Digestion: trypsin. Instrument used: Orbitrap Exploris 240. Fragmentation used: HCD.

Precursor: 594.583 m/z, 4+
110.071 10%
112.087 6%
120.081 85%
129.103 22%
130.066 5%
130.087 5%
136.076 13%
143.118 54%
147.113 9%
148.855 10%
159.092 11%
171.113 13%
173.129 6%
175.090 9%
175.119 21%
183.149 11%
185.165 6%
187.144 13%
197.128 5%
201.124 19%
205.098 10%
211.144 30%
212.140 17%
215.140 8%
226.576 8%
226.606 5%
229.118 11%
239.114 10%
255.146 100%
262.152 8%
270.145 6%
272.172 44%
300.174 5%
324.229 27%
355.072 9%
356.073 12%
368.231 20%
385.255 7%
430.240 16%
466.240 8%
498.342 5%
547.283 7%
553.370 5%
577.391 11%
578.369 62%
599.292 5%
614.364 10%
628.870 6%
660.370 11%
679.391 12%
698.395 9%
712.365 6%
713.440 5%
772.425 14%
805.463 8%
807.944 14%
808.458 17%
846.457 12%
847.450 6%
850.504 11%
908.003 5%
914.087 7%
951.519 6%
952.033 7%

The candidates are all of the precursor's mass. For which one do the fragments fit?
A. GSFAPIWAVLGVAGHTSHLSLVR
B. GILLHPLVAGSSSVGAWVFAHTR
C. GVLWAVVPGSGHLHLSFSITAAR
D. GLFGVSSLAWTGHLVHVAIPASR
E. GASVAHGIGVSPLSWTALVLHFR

D. Matched b and y ions stand at 2 for A, 2 for B, 1 for C, 13 for D and 1 for E.

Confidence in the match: 0.99
Annotation: 110.071 -> H immonium | 112.087 -> R-NH3 immonium | 120.081 -> F immonium | 143.118 -> a2 | 159.092 -> W immonium | 171.113 -> b2 | 175.119 -> y1 | 262.152 -> y2 | 300.174 -> b3-H2O | 430.240 -> y4 | 614.364 -> y6 | 628.870 -> y12 2+ | 679.391 -> y13 2+ | 713.440 -> y7 | 772.425 -> y14 2+ | 807.944 -> y15 2+ | 850.504 -> y8 | 908.003 -> y17 2+ | 951.519 -> y18 2+